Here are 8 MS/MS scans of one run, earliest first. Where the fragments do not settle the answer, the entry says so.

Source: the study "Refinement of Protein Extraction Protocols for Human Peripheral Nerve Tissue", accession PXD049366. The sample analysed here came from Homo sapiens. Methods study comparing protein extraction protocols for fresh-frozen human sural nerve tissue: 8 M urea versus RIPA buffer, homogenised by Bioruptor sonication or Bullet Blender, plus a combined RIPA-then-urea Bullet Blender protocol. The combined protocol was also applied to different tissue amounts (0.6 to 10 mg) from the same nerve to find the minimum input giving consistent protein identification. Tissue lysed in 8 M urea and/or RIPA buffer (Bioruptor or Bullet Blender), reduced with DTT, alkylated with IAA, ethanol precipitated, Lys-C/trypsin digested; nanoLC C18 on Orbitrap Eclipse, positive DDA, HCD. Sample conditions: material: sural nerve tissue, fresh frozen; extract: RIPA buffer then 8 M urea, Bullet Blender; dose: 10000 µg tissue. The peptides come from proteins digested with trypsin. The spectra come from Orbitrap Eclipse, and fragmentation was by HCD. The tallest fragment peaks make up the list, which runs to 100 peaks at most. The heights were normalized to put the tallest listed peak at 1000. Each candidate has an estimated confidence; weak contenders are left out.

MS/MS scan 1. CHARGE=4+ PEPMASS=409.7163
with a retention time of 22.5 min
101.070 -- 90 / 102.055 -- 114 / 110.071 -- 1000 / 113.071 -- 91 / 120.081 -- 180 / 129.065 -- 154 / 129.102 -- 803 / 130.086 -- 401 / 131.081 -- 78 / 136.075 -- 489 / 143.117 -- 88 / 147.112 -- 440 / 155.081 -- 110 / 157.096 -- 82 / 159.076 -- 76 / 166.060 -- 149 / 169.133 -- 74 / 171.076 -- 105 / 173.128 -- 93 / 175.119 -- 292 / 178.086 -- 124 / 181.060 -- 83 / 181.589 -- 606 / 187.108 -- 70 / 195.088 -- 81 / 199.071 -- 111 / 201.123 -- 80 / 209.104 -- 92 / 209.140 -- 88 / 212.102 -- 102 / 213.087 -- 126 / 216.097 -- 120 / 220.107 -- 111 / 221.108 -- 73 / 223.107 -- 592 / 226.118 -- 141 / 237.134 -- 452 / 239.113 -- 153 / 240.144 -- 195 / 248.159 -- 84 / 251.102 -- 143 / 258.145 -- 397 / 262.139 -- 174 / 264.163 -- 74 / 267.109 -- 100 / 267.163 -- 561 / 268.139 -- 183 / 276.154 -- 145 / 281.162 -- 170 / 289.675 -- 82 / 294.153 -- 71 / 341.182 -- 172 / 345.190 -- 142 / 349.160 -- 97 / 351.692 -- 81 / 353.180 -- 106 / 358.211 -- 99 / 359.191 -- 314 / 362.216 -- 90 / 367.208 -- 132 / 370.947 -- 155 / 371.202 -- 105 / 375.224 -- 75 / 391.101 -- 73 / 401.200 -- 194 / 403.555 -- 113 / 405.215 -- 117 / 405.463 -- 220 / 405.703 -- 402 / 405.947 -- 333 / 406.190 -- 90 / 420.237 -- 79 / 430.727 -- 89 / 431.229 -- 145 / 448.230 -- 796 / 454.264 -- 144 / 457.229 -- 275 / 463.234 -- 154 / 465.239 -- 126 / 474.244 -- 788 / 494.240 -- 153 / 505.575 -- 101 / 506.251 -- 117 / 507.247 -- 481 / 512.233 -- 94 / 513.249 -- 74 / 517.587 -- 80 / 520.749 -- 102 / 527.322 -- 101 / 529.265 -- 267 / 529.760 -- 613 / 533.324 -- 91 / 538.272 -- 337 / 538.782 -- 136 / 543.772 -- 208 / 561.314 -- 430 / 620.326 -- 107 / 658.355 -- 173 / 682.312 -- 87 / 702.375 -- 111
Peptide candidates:
- VHGPGIQSGTTNKPN[+0.9840]K: 0.95
Peak annotations:
H immonium: 110.071
y1-H2O: 129.102
b5: 448.230
y9^2: 474.244
y10-NH3^2: 529.760
b2: 237.134
y1: 147.112
b6: 561.314
y1-NH3: 130.086
y10^2: 538.272
y3: 359.191
y10-H2O^2: 529.265
p-NH3^4: 405.463
y2: 262.139
y3-H2O: 341.182
b6^2: 281.162
b7^2: 345.190
y9-H2O^2: 465.239
p-H2O^4: 405.215
y6: 702.375
int(GPG): 212.102
int(HGPG): 349.160
Q immonium: 101.070
y8^2: 430.727
a2: 209.140
y6^2: 351.692
a5: 420.237
b3: 294.153

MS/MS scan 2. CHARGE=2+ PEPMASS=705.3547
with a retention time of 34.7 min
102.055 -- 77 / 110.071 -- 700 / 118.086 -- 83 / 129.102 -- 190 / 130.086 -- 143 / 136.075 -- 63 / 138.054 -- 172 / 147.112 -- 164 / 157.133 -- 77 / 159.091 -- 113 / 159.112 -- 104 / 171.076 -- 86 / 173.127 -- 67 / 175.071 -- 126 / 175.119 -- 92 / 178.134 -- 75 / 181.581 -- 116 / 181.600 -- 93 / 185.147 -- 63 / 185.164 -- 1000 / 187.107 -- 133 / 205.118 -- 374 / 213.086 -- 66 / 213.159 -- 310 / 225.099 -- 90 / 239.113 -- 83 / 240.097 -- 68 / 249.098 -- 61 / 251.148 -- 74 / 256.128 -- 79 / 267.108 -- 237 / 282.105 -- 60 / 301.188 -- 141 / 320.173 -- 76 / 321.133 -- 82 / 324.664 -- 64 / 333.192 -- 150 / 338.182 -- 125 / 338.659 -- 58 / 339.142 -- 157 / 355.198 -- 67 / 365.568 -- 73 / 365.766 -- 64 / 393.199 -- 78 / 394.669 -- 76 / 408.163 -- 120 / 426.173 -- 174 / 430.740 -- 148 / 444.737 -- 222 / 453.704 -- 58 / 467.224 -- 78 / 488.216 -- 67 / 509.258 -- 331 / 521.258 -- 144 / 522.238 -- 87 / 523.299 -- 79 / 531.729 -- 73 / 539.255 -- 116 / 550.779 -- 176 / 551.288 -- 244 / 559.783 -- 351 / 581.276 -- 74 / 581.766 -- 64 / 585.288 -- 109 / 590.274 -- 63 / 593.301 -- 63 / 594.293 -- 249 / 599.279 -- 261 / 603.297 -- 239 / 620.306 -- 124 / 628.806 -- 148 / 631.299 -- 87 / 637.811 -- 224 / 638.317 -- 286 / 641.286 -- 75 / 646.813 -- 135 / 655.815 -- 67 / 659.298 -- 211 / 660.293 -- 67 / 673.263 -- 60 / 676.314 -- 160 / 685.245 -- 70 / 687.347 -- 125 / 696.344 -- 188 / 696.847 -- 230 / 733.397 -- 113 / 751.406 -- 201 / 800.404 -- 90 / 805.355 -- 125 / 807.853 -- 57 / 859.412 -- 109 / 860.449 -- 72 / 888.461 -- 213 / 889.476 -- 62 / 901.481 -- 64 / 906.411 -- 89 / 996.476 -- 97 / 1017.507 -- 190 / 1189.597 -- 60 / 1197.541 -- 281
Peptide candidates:
- LVSNHSLHETSSV: 0.99
Peak annotations:
a2: 185.164
H immonium: 110.071
y2: 205.118
b10^2: 559.783
b9^2: 509.258
b2: 213.159
b6: 638.317
y11: 1197.541
y11^2: 599.279
b11-H2O^2: 594.293
b5: 551.288
b11^2: 603.297
int(HE): 267.108
p-H2O^2 isotope: 696.847
b12-H2O^2: 637.811
b8^2: 444.737
b8: 888.461
y6: 659.298
b7: 751.406
b9: 1017.507
p-H2O^2: 696.344
b10-H2O^2: 550.779
int(SNHS): 426.173
int(SNH): 339.142
b12^2: 646.813
y2-H2O: 187.107
int(SS): 175.071
int(HSL): 338.182
b6-H2O: 620.306
b7-H2O: 733.397
y8: 859.412
y9: 996.476
int(HS): 225.099
y5: 522.238
y1: 118.086
int(HE-CO): 239.113
a5: 523.299
int(SLHE): 467.224
y4: 393.199
E immonium: 102.055
int(HSL-H2O): 320.173
y6-H2O: 641.286
int(LH): 251.148
y11-H2O^2: 590.274
int(HE-H2O): 249.098

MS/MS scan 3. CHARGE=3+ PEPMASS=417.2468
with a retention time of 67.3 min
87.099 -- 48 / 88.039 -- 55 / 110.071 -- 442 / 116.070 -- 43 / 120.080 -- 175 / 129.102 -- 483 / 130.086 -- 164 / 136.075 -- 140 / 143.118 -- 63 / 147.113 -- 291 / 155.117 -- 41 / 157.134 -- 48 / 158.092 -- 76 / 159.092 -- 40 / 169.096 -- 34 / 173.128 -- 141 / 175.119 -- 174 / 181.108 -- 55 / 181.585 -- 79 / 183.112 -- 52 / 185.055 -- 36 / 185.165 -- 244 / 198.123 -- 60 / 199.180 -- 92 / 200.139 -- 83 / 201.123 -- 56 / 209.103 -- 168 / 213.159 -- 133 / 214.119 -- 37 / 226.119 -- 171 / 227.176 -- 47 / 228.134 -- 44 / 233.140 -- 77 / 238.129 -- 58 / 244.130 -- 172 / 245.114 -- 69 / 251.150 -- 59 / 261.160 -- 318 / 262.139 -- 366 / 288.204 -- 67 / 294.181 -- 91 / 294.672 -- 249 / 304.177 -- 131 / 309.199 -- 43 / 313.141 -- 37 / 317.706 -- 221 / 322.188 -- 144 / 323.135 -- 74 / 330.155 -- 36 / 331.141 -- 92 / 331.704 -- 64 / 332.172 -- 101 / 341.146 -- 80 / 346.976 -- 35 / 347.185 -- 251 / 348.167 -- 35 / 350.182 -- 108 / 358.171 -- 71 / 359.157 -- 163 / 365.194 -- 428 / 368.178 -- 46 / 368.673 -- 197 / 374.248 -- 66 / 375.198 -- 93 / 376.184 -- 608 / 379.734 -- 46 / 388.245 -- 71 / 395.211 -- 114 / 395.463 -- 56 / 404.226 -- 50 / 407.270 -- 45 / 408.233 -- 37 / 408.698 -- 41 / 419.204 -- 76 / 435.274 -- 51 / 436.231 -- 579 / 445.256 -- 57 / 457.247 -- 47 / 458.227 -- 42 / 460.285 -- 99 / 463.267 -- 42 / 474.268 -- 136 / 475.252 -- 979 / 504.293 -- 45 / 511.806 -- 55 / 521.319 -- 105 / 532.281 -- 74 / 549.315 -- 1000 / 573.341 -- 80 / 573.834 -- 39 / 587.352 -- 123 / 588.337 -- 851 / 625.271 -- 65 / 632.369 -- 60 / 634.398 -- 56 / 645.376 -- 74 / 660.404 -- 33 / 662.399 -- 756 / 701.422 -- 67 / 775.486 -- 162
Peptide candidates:
- NLHALILVNN[+0.9840]K: 0.85
- NLHALILVN[+0.9840]NK: 0.10
Peak annotations (best match):
b5: 549.315
y4: 475.252
y5: 588.337
b6: 662.399
y3: 376.184
b4: 436.231
y1-H2O: 129.102
H immonium: 110.071
b3: 365.194
y2: 262.139
y1: 147.113
b3-H2O: 347.185
y5^2: 294.672
int(LV-CO): 185.165
y2-H2O: 244.130
int(HA): 209.103
y1-NH3: 130.086
y3-NH3: 359.157
b7: 775.486
int(LHA): 322.188
int(LV): 213.159
a5: 521.319
int(LI-CO): 199.180
a2: 200.139
b4-NH3: 419.204
b6-NH3: 645.376
y3-H2O: 358.171
b7^2: 388.245
y2-NH3: 245.114
y6: 701.422
b6^2: 331.704
int(LH): 251.150
y4^2: 238.129
y9^2: 511.806
int(HA-CO): 181.108
int(LHAL): 435.274
int(LI): 227.176
b7-NH3^2: 379.734
b2: 228.134
y4-NH3: 458.227
int(VN): 214.119
a4: 408.233
b3-NH3: 348.167

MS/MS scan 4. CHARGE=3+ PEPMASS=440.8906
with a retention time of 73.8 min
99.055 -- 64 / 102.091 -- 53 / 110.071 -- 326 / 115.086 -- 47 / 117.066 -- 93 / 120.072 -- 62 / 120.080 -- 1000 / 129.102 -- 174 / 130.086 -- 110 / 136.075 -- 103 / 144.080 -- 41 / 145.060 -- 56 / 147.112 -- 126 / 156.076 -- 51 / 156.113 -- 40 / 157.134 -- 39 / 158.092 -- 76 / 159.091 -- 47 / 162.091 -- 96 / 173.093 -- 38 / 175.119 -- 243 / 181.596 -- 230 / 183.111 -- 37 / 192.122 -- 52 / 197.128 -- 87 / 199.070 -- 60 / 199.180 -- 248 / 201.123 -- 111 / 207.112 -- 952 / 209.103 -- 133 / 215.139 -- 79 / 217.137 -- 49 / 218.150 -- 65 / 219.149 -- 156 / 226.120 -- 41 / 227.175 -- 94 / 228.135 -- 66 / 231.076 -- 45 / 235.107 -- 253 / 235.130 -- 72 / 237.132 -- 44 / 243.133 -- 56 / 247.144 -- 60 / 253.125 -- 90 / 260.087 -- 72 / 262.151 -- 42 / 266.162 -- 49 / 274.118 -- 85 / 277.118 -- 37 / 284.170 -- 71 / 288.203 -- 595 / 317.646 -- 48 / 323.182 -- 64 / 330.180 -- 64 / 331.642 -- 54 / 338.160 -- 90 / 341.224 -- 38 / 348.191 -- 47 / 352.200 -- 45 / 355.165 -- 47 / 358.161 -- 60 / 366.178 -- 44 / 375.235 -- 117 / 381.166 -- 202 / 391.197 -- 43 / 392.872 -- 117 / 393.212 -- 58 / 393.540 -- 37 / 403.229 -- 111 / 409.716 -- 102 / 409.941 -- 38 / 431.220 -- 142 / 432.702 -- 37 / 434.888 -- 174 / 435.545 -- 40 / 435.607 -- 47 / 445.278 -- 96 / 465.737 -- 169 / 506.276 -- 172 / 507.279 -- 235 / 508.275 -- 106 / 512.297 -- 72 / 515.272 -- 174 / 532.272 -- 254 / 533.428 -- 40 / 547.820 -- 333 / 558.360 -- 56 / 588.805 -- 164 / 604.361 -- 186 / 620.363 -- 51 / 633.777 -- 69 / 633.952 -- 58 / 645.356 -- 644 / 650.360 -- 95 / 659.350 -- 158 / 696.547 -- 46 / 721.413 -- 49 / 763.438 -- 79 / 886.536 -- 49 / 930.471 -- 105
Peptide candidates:
- GSFVN[+0.9840]GVFEVHK: 0.80
- another sequence or form: 0.20
Peak annotations:
F immonium: 120.080
H immonium: 110.071
y1-H2O: 129.102
p-H2O^3: 434.888
y9^2: 515.272
y8^2: 465.737
y10^2: 588.805
y5: 659.350
y1: 147.112
y10^3: 392.872
y1-NH3: 130.086
y8: 930.471
a2: 117.066
b3-H2O: 274.118
y2: 284.170
y5^2: 330.180
b2: 145.060
y3^2: 192.122
y2-H2O: 266.162
int(EVH): 366.178
b4: 391.197

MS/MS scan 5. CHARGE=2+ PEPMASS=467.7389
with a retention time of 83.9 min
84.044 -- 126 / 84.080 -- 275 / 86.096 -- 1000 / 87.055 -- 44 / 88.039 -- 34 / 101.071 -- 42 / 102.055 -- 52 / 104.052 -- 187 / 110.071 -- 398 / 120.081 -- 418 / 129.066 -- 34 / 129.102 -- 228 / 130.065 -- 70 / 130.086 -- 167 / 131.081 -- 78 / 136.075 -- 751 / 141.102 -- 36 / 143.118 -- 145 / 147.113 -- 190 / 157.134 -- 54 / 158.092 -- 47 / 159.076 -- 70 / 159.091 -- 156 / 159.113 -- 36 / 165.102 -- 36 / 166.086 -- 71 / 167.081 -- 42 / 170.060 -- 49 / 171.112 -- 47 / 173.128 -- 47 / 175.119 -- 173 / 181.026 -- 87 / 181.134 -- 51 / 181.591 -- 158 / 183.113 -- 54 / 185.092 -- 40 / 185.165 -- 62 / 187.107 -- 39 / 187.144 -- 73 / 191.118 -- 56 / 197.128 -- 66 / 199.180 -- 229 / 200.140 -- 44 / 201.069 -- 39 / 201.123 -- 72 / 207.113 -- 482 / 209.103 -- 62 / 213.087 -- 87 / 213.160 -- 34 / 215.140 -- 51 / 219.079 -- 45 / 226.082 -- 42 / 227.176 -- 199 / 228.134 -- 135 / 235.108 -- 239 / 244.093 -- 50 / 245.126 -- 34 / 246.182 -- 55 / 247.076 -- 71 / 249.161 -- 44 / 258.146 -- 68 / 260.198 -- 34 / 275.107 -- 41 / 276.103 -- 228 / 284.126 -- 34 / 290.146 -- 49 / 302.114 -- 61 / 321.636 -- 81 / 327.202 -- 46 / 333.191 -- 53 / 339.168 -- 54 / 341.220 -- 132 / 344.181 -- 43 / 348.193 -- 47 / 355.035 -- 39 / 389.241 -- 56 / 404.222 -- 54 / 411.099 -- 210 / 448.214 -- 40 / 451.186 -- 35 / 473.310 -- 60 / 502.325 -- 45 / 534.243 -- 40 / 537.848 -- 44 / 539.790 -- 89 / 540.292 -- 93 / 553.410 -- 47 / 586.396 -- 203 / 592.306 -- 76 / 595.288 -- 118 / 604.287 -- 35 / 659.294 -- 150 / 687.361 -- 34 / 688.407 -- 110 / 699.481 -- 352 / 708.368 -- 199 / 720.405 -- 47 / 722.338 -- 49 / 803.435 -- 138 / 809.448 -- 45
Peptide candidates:
- MDWILEK: 0.75
- another sequence or form: 0.25
Peak annotations:
L/I immonium: 86.096
K-NH3 immonium: 84.080
y1-H2O: 129.102
y1: 147.113
M immonium: 104.052
y1-NH3: 130.086
W immonium: 159.091
y6: 803.435
E-H2O immonium: 84.044
y5: 688.407
b2: 247.076
y2-H2O: 258.146
y3: 389.241
E immonium: 102.055
a2: 219.079
y4: 502.325
D immonium: 88.039

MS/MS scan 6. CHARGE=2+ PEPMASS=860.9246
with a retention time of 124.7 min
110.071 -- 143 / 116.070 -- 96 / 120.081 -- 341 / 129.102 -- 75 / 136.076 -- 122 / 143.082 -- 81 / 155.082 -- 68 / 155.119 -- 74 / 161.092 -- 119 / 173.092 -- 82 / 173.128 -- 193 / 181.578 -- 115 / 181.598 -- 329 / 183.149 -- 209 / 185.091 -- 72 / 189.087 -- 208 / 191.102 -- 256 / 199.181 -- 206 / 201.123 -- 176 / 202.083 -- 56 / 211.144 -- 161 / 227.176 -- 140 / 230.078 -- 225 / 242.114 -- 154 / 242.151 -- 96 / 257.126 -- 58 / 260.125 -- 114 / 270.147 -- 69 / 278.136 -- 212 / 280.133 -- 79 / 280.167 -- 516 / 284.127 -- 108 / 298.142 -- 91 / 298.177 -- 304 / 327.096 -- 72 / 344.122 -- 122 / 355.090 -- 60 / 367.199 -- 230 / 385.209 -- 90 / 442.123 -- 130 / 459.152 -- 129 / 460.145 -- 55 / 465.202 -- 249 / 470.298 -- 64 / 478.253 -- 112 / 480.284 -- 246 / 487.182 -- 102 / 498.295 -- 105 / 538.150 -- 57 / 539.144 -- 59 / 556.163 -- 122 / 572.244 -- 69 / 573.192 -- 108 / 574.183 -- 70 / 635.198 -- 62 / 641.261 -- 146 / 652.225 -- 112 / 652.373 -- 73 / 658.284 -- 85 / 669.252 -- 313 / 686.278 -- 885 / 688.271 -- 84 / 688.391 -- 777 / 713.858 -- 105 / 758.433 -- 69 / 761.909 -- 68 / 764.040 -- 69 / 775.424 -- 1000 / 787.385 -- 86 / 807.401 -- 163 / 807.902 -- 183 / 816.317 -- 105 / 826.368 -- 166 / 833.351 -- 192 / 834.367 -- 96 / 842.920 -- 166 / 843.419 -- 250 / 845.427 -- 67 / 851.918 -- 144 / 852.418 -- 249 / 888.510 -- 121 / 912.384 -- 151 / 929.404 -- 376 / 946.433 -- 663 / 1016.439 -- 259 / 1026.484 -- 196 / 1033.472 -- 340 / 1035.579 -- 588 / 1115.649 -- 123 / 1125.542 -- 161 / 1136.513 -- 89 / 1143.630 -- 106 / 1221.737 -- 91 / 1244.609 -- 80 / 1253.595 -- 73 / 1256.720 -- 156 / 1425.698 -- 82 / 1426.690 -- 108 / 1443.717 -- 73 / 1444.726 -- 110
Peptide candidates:
- NDNDNIFLSPLSISTA: 0.99
Peak annotations:
y8: 775.424
b6: 686.278
y7: 688.391
b8: 946.433
y10: 1035.579
int(LSP-H2O): 280.167
b8-NH3: 929.404
F immonium: 120.081
b9: 1033.472
b6-NH3: 669.252
int(LSP): 298.177
b9-NH3: 1016.439
y2: 191.102
p-NH3^2: 852.418
b2: 230.078
y3: 278.136
int(PL-CO): 183.149
int(ST): 189.087
int(LS-CO): 173.128
b7: 833.351
int(LS): 201.123
int(PL): 211.144
p-H2O^2: 851.918
b4-NH3: 442.123
b4: 459.152
b3: 344.122
b5-NH3: 556.163
y9: 888.510
int(ST-CO): 161.092
y3-H2O: 260.125
y5: 478.253
b13 isotope: 1444.726
b13-NH3: 1426.690
b5: 573.192
b7-NH3: 816.317
int(PLSIS): 498.295
int(SPLS): 385.209
a6: 658.284
y2-H2O: 173.092
b13-H2O: 1425.698
b13: 1443.717
int(SP): 185.091
b3-NH3: 327.096
a2: 202.083

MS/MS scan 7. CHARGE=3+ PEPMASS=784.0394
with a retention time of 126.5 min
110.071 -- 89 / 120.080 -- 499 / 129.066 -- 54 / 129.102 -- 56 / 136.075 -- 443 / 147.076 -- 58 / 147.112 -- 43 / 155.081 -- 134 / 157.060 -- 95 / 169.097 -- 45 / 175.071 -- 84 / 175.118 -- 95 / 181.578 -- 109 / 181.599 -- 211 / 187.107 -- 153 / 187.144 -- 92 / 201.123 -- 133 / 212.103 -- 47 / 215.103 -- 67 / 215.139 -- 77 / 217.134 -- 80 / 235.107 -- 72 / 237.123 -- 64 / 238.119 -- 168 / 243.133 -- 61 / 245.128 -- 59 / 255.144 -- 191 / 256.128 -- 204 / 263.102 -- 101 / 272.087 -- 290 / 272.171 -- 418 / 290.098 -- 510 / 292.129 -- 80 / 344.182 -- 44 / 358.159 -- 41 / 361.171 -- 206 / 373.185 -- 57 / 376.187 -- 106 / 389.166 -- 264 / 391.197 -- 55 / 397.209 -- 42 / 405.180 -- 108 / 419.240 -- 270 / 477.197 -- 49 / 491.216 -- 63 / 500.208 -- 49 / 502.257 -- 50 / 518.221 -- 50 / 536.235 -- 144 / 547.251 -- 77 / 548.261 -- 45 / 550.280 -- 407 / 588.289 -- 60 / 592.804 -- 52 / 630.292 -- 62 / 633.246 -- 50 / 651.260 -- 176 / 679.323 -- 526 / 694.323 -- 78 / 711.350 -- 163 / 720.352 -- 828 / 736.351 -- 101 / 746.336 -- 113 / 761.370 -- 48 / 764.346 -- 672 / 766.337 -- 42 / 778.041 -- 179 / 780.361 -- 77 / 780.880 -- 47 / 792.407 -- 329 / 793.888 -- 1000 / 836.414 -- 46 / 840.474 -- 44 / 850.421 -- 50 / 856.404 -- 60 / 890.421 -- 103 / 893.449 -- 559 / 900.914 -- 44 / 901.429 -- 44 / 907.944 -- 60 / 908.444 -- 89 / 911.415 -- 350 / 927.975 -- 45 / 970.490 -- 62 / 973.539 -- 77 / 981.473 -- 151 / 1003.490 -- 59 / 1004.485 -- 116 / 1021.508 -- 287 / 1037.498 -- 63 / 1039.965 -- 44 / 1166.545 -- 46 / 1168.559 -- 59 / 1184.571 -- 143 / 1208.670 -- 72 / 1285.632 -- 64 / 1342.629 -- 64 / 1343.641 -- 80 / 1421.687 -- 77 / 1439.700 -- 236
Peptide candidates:
- SSDVFDIFPGTYQTLEMFPR: 0.99
Peak annotations:
y13^2: 793.888
y12^2: 720.352
b7: 764.346
y7: 893.449
y5: 679.323
b3: 290.098
F immonium: 120.080
Y immonium: 136.075
y2: 272.171
y4: 550.280
b8: 911.415
y6: 792.407
b3-H2O: 272.087
y8: 1021.508
y3: 419.240
b4: 389.166
y12: 1439.700
a4: 361.171
int(PGT): 256.128
y2-NH3: 255.144
p-H2O^3: 778.041
b6: 651.260
int(PGT-H2O): 238.119
y12-H2O^2: 711.350
int(DV-CO): 187.107
y16^2: 981.473
b5: 536.235
y9: 1184.571
int(PG): 155.081
y8-NH3: 1004.485
b7-H2O: 746.336
int(FDI): 376.187
a7: 736.351
int(FD): 263.102
b2-H2O: 157.060
y1: 175.118
int(TL-CO): 187.144
y15^2 isotope: 908.444
b2: 175.071
int(YQ): 292.129
int(FP-CO): 217.134
y12-H2O: 1421.687
int(PGTYQ): 547.251
int(TL): 215.139
int(FD-CO): 235.107
int(DV): 215.103
y10: 1285.632
int(LE): 243.133
y15^2: 907.944
int(FP): 245.128
y8-H2O: 1003.490
a2: 147.076
y14^2: 850.421
y8-H2O^2: 502.257
b6-H2O: 633.246
b5-H2O: 518.221
int(DVFD): 477.197
b11: 1166.545
int(TLE): 344.182

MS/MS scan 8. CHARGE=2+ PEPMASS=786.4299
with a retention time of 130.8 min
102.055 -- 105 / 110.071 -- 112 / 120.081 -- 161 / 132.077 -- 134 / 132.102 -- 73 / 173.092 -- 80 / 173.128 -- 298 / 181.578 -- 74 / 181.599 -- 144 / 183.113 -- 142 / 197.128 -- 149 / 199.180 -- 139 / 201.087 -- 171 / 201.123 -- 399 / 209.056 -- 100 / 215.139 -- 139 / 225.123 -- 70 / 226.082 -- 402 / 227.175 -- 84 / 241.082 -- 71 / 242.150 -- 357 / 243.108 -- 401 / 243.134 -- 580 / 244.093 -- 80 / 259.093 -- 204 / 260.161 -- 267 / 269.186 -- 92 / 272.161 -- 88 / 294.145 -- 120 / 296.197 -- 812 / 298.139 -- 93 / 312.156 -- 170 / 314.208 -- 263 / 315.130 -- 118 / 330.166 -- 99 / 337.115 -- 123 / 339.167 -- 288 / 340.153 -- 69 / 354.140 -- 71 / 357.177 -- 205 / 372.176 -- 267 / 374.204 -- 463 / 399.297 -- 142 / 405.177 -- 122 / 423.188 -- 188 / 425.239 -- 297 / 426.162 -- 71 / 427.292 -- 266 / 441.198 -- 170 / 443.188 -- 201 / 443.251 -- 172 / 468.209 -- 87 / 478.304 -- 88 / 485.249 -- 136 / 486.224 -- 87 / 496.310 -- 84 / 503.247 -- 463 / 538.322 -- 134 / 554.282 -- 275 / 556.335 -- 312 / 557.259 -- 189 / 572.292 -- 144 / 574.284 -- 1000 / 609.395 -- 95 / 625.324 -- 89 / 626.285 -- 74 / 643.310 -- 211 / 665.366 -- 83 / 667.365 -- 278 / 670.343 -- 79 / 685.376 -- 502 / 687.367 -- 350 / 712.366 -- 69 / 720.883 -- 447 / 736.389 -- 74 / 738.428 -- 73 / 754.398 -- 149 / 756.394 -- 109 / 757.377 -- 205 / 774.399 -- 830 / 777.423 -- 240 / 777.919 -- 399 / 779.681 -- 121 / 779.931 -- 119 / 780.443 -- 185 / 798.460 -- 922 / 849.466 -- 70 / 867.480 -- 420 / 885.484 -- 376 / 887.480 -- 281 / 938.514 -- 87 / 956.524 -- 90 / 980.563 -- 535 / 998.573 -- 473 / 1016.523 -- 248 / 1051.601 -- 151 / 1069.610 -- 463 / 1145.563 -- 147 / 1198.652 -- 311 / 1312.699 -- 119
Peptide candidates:
- LSLLEELSLAENQL: 0.99
Peak annotations:
y5: 574.284
b7: 798.460
y7: 774.399
b3-H2O: 296.197
y2-NH3: 243.134
b9-H2O: 980.563
b6: 685.376
b9: 998.573
y3: 374.204
y4: 503.247
b10: 1069.610
b8-H2O: 867.480
int(EN-H2O): 226.082
int(NQ): 243.108
p-NH3^2: 777.919
b2: 201.123
b8: 885.484
y2-H2O: 242.150
y6: 687.367
b5: 556.335
b11: 1198.652
a2: 173.128
y8: 887.480
b6-H2O: 667.365
y2: 260.161
int(LEE): 372.176
b4: 427.292
b3: 314.208
y9: 1016.523
p-H2O^2: 777.423
y7-NH3: 757.377
y3-NH3: 357.177
int(EE): 259.093
int(AENQ): 443.188
y5-NH3: 557.259
b7-H2O: 780.443
int(SLLE): 443.251
int(AE): 201.087
int(ELS-H2O): 312.156
b10-H2O: 1051.601
y10: 1145.563
a4: 399.297
b2-H2O: 183.113
int(LL-CO): 199.180
b5-H2O: 538.322
b12: 1312.699
int(AEN): 315.130
y7-H2O: 756.394
E immonium: 102.055
int(ELS): 330.166
int(SLA): 272.161
y4-NH3: 486.224
int(LL): 227.175
int(AE-CO): 173.092
int(EN): 244.093
y6-NH3: 670.343
y1: 132.102
int(EE-H2O): 241.082